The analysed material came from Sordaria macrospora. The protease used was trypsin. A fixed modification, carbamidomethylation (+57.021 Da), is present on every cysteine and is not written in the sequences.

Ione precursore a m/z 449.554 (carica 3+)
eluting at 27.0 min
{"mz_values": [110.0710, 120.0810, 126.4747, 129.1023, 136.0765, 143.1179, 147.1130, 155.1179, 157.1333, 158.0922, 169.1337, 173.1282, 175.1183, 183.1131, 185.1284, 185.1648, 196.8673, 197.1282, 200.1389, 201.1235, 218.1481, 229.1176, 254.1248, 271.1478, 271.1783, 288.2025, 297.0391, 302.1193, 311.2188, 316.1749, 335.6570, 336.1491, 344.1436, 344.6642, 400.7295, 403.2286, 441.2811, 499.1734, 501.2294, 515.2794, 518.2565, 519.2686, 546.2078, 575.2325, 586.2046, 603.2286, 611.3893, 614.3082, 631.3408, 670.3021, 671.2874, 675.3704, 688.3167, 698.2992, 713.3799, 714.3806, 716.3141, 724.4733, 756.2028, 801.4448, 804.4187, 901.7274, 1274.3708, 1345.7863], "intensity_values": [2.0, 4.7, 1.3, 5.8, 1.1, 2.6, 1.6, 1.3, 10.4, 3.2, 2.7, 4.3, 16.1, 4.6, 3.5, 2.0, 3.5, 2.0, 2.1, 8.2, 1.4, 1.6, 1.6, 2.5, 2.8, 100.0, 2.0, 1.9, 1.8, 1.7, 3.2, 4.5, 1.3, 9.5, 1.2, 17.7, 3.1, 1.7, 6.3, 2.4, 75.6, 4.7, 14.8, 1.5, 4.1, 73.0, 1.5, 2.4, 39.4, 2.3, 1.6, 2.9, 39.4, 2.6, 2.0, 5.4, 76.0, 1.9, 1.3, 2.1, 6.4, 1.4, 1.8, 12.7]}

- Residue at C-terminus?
  Arginine [R].

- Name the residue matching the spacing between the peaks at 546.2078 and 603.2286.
  A difference of 57.0208 is observed; it matches glycine (G), residue mass 57.0215.

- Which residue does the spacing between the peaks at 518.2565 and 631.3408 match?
  Observed 113.0843, residue mass 113.0841, matched to leucine or isoleucine (L/I).

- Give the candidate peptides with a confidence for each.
  1) NRCDGLIN(deam)DIR - 99%

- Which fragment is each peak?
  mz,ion
288.2025,y2
716.3141,b6
518.2565,y4
603.2286,b5
688.3167,a6
631.3408,y5
403.2286,y3
175.1183,y1
546.2078,b4
201.1235,int IN(deam)-CO
501.2294,y4-NH3
586.2046,b5-NH3
158.0922,y1-NH3
271.1783,y2-NH3
698.2992,b6-H2O
271.1478,b2
614.3082,y5-NH3
801.4448,y7
302.1193,b5^2
316.1749,y5^2
229.1176,int IN(deam)
254.1248,b2-NH3
575.2325,a5
344.1436,int IN(deam)D

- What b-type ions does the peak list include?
  b2, b4, b5 and b6.

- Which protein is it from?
  Glutamate decarboxylase (SMACR_12755, A0A8S8ZNC3), residues 455 to 465.

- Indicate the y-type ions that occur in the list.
  y1, y2, y3, y4, y5 and y7.

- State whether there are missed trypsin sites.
  After R2; 1 in total.